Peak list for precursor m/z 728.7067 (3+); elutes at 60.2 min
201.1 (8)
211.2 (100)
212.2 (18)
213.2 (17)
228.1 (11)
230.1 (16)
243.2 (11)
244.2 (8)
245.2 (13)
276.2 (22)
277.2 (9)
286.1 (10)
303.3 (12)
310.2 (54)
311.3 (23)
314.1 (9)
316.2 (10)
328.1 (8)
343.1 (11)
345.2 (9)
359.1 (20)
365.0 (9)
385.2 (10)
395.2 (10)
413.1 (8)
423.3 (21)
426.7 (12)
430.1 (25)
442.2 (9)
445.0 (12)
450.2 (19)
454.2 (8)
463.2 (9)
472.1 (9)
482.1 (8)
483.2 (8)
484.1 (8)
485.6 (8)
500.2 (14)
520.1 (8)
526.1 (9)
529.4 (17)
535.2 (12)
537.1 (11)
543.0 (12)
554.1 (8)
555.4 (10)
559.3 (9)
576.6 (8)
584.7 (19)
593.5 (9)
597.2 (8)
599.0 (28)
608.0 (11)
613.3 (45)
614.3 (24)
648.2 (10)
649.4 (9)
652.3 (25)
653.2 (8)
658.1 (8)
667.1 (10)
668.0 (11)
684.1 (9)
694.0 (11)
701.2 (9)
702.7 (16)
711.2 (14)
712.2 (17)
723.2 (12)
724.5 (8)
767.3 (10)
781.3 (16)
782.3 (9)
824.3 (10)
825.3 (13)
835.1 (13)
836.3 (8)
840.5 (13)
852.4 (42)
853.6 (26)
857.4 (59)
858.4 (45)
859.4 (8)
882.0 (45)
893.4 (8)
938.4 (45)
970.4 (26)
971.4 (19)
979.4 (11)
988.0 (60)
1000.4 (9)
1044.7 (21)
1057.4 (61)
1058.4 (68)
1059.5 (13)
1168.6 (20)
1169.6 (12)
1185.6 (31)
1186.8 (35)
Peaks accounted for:
303.3 → y2
450.2 → y3
613.3 → y4
857.4 → y6
970.4 → y7
485.6 → y7^2
1057.4 → y8
1185.6 → y9
593.5 → y9^2
667.1 → y10^2
938.4 → y15^2
211.2 → b2
310.2 → b3
423.3 → b4
652.3 → b6
781.3 → b7
852.4 → b8
500.2 → b9^2
608.0 → b11^2
614.3 → y4 isotope
653.2 → b6 isotope
782.3 → b7 isotope
853.6 → b8 isotope
971.4 → y7 isotope
Peptide call: PLVLNDEAFQSIEDYFKR [secure, 99%]
Modified residues: none | Elemental formula: C100H150N24O31 | Calculated monoisotopic mass: 2183.0899 Da | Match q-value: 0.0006 | From protein: Putative competence-damage inducible protein (cinA, P46323) | Location: 92-109 | Measured neutral mass: 2183.098 Da

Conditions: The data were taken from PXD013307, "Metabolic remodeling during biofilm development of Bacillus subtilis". Sample origin: Bacillus subtilis subsp. subtilis NCIB 3610 = ATCC 6051 = DSM 10. Digestion enzyme: trypsin. MS/MS fragmentation: HCD. Fragments were measured at unit resolution, so match them within 0.5 m/z.